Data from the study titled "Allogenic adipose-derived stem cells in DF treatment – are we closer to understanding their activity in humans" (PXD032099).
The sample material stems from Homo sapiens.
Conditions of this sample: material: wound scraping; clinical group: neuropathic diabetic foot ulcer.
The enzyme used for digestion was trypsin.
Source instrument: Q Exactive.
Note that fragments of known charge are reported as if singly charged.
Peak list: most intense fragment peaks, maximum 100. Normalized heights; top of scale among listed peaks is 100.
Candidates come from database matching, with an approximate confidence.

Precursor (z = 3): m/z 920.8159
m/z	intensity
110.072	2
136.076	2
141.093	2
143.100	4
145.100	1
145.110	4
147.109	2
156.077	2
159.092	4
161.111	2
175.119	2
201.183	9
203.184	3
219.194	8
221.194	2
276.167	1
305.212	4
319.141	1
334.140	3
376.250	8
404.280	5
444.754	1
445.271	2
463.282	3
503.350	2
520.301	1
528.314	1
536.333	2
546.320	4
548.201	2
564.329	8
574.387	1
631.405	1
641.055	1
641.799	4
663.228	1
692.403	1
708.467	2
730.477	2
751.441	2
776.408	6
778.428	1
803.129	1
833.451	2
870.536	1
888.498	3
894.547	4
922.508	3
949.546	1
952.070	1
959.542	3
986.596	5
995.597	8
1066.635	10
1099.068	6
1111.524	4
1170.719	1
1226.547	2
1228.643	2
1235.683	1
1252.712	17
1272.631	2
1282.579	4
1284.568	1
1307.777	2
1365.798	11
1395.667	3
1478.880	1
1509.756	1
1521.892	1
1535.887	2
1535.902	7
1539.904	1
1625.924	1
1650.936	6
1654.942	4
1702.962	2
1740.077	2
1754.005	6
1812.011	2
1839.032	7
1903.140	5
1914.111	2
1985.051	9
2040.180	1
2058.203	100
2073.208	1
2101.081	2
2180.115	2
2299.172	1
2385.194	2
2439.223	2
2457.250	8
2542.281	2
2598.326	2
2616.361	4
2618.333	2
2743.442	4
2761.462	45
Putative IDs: {"(itraq8)-ASTPN(deam)GYDNGIIWATWK(itraq8)TR": 0.95}
PTMs: an iTRAQ 8-plex tag on the N-terminus, deamidation on N5 and an iTRAQ 8-plex tag on K17
Chemical formula: C111[13C]14H190N32[15N]2O36
Monoisotopic mass: 2759.4492 Da
Mass error: -8.5 ppm
Share of listed intensity explained: 30%
Backbone bonds with an ion: 15 of 18
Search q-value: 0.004
Protein: Fibrinogen gamma chain (FGG, P02679)
Position in protein: 383-401
Protein's organism: Homo sapiens
Observed mass: 2759.426 Da
Annotation: y1 (175.119) | y2 (276.167) | y3 (708.467) | y4 (894.547) | y5 (995.597) | y6 (1066.635) | y7 (1252.712) | y8 (1365.798) | y9 (1478.880) | y10 (1535.902) | y14 (1985.051) | y16++ (1099.068) | y18 (2385.194) | b1 (376.250) | b2 (463.282) | b3 (564.329) | b5 (776.408) | b8 (1111.524) | b10 (1282.579) | b11 (1395.667) | y7-NH3 (1235.683) | y16-NH3 (2180.115) | b2-H2O (445.271) | b3-H2O (546.320) | a3 (536.333) | PN(deam)GYD internal (548.201) | Y immonium (136.076) | W immonium (159.092) | tag ion (305.212)